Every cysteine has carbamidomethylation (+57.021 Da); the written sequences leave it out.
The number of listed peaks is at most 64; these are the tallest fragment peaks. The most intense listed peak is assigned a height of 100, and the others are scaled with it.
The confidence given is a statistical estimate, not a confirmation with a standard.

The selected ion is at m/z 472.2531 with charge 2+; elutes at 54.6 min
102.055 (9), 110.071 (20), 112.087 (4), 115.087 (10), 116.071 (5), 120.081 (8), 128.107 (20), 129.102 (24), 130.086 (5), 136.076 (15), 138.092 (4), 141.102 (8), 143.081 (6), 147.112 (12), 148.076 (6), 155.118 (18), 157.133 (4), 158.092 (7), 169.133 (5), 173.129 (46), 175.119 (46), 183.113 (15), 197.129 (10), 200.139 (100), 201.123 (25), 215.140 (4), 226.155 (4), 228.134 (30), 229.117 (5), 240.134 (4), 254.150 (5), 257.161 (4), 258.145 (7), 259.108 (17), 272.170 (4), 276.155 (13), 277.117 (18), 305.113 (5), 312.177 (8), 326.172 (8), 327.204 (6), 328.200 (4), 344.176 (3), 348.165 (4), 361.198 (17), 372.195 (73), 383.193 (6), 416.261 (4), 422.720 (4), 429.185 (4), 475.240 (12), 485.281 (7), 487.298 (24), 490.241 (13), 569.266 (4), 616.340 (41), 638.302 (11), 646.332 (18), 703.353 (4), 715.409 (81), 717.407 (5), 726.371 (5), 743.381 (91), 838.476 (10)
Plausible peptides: {"VTPK(fo)EWR": 0.90}
Modifications: formylation on K4
Chemical formula: C43H66N12O12
Calculated monoisotopic mass: 942.4923 Da
Mass error: -0.7 ppm
Intensity explained: 37%
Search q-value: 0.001
Precursor neutral mass: 942.492 Da
Peak annotations: immonium E = 102.055, immonium R-NH3 = 112.087, y1-NH3 = 158.092, a2 = 173.129, y1 = 175.119, b2-H2O = 183.113, b2 = 201.123, y2 = 361.198, y5^2 = 372.195, int(PK(fo)E) = 383.193, y6^2 = 422.720, y3 = 490.241, y4 = 646.332, y5 = 743.381

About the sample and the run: Organism of origin: Mus musculus. The sample: genotype: wild type; material: heart; extract: integral membrane fraction (carbonate-extracted); time: adult. The digestion used trypsin.